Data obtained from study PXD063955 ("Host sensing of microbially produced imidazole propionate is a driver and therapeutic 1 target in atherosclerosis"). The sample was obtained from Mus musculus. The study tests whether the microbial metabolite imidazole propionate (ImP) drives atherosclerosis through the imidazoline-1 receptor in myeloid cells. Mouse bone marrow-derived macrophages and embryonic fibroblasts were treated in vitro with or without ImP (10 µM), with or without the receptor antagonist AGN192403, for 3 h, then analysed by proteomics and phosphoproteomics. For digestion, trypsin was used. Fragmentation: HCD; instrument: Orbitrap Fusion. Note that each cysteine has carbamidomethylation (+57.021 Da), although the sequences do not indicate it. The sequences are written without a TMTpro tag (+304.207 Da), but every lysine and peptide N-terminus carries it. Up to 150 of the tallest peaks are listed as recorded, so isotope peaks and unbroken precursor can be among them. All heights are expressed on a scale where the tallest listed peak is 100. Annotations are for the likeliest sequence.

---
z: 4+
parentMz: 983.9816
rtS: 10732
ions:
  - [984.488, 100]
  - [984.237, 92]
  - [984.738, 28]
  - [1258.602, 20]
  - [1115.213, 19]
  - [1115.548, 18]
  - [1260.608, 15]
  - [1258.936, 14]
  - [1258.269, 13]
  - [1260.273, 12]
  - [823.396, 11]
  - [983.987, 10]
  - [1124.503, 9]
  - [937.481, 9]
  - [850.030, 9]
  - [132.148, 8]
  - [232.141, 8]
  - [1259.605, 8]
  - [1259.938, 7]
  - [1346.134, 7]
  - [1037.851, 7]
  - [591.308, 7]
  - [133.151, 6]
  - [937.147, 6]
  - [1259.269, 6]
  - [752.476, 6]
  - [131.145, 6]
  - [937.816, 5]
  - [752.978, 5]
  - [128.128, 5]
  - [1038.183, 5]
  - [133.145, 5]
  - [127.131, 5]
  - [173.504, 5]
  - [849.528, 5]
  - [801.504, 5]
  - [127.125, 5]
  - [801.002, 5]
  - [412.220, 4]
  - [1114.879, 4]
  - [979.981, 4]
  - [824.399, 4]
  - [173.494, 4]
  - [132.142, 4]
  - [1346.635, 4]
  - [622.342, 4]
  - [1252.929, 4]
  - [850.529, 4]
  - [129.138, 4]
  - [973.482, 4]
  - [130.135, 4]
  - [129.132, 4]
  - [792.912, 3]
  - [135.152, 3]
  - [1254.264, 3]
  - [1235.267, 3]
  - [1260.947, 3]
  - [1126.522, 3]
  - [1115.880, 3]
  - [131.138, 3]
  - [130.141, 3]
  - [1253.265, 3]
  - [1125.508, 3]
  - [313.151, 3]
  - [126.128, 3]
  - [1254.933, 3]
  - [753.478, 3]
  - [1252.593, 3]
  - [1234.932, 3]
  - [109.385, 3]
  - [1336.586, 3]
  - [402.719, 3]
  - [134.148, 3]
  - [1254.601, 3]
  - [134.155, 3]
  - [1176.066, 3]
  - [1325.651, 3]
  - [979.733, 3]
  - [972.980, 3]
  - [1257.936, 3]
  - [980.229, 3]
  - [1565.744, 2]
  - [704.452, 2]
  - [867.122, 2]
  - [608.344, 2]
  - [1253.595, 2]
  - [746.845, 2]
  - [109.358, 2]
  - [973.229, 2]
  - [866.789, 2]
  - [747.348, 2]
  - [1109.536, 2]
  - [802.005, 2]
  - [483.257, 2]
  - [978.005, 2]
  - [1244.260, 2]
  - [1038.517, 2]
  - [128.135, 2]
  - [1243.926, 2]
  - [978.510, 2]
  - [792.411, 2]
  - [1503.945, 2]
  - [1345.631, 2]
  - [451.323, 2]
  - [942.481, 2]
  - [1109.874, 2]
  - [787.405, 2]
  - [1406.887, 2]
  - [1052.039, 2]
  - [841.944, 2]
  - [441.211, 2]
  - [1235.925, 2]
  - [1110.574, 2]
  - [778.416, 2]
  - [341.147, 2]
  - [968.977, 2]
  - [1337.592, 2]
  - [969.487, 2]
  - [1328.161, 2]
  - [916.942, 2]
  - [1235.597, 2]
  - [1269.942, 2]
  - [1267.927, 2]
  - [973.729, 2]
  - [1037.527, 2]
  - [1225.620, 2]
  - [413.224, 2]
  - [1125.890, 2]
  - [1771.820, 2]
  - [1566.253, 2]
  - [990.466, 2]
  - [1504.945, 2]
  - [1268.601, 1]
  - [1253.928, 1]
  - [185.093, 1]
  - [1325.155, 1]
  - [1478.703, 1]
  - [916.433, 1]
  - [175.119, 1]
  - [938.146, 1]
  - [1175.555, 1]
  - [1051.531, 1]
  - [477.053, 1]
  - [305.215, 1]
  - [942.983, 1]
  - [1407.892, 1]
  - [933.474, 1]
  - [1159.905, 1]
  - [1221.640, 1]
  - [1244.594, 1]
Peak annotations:
175.119 y1 +R
232.141 y2 +G
823.396 y7
1124.503 y9 +WD
1336.586 y11 +PD
746.845 y12++ +R
916.433 y15++ +PLE
1175.555 y20++
1345.631 y23++ +PNE
1114.879 y29+++
591.308 b3 +GND
402.719 b5++ +GR
622.342 b9++
792.411 b12++ +PNE
841.944 b13++ +V
942.481 b15++ +NS
978.005 b16++ +A
1051.531 b17++ +F
937.147 b23+++
441.211 y4-NH3
787.405 b5-NH3
933.474 b15-H2O++
979.733 parent-NH3++++
983.987 parent++++
341.147 int PNE
305.215 cleaved tag
126.128 reporter ion
127.125 reporter ion
127.131 reporter ion
128.128 reporter ion
128.135 reporter ion
129.132 reporter ion
129.138 reporter ion
130.135 reporter ion
130.141 reporter ion
131.138 reporter ion
131.145 reporter ion
132.142 reporter ion
132.148 reporter ion
133.145 reporter ion
133.151 reporter ion
134.148 reporter ion
134.155 reporter ion
135.152 reporter ion
747.348 y12++ M+1
792.912 b12++ M+1
824.399 y7 M+1
916.942 y15++ M+1
937.481 b23+++ M+1
937.816 b23+++ M+2
938.146 b23+++ M+3
942.983 b15++ M+1
978.510 b16++ M+1
979.981 parent-NH3++++ M+1
980.229 parent-NH3++++ M+2
1052.039 b17++ M+1
1125.508 y9 M+1
1176.066 y20++ M+1
1337.592 y11 M+1
Possible identities:
- GNDGRPTQLPNEVNSAFPLERPDWDYTTPEGR | 0.99
Molecular formula: C165[13C]7H259N47[15N]2O57
Calculated monoisotopic mass: 3931.9050 Da
Cleavages seen: 14 of 31
Neutral mass: 3931.897 Da
Order not fixed by the main ion series: G1-D3, G4-R5, P6-L9, P10-E12, N14-S15, P18-E20, P22-D23, W24-D25, Y26-E30